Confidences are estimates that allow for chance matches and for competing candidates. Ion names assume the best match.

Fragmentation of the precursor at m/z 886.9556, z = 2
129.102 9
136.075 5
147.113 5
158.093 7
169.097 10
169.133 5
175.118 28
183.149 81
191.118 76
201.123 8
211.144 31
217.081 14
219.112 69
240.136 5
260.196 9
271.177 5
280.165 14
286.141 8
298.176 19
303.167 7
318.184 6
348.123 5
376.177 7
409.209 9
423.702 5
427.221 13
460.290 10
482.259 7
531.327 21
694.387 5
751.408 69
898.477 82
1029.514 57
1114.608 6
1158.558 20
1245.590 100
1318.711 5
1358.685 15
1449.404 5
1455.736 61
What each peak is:
136.075 → immonium Y
158.093 → y1-NH3+
175.118 → y1+
183.149 → internal-PL-CO
191.118 → a2+
201.123 → internal-LS
211.144 → internal-PL
217.081 → internal-SE
219.112 → b2+
271.177 → y2-NH3+
280.165 → internal-PLS-H2O
298.176 → internal-PLS
318.184 → b3+
348.123 → internal-SEM
427.221 → internal-PLSE
460.290 → y4+
531.327 → y5+
694.387 → y6+
751.408 → y7+
898.477 → y8+
1029.514 → y9+
1158.558 → y10+
1245.590 → y11+
1358.685 → y12+
1455.736 → y13+
Best match: AFVPLSEMFGYATALR
Probability: 99%
Formula: C83H125N19O22S | Monoisotopic mass: 1771.8967 Da | Precursor error: -0.0 ppm | Intensity explained: 89% | Bond coverage: 12 of 15 | Source protein: Elongation factor G (fusA, A0A0B6ALB8) | Residues: 643-658 | Species: Priestia megaterium | Measured neutral mass: 1771.897 Da | Residues whose order the peaks leave open: A1-F2, T13-L15

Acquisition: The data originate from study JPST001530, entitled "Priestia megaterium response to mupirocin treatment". Taxon: Priestia megaterium NBRC 15308 = ATCC 14581. Experimental condition: strain: NBRC 15308 (ATCC 14581). Peptides were produced with trypsin as the protease. Measured on Q Exactive.